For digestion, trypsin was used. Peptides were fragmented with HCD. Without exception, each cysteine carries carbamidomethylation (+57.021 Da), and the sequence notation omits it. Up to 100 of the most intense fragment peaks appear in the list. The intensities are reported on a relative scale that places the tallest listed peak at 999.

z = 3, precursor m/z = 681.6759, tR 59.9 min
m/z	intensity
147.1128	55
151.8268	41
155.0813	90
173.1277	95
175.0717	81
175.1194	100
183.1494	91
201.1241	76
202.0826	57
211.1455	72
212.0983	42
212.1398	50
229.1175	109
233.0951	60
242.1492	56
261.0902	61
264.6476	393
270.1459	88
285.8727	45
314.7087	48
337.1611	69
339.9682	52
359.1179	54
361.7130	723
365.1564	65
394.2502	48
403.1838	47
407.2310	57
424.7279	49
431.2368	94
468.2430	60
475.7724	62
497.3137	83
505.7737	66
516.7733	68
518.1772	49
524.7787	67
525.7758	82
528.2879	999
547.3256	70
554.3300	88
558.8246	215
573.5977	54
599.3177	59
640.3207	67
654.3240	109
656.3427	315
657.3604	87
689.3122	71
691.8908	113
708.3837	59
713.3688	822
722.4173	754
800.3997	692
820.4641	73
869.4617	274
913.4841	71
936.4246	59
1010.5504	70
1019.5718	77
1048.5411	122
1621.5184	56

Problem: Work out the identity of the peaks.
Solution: 175.1194 = y1 +R, 431.2368 = y5, 528.2879 = y6 +P, 264.6476 = y6++, 599.3177 = y7 +A, 656.3427 = y8 +G, 713.3688 = y9 +G, 800.3997 = y10 +S, 913.4841 = y11 +L, 1010.5504 = y12 +P, 505.7737 = y12++, 175.0717 = b2 +SS, 403.1838 = b4 +ID, 689.3122 = b7 +SQA, 525.7758 = y13-NH3++, 270.1459 = b3-H2O, 155.0813 = int(GP), 173.1277 = int(SI-CO), 183.1494 = int(PL-CO), 201.1241 = int(SI), 202.0826 = int(SGG), 211.1455 = int(PL), 229.1175 = int(ID)

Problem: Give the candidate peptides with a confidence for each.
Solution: SSIDSQASLSGPLSGGAPGAGAR [99%]

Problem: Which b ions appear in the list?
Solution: b2, b4 and b7.

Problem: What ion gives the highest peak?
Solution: m/z 528.2879 represents y6, namely the last 6 residues (PGAGAR), charge 1+.

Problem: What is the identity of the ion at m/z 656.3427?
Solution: The signal at m/z 656.3427 is annotated y8: the last 8 residues (GAPGAGAR), charge 1+.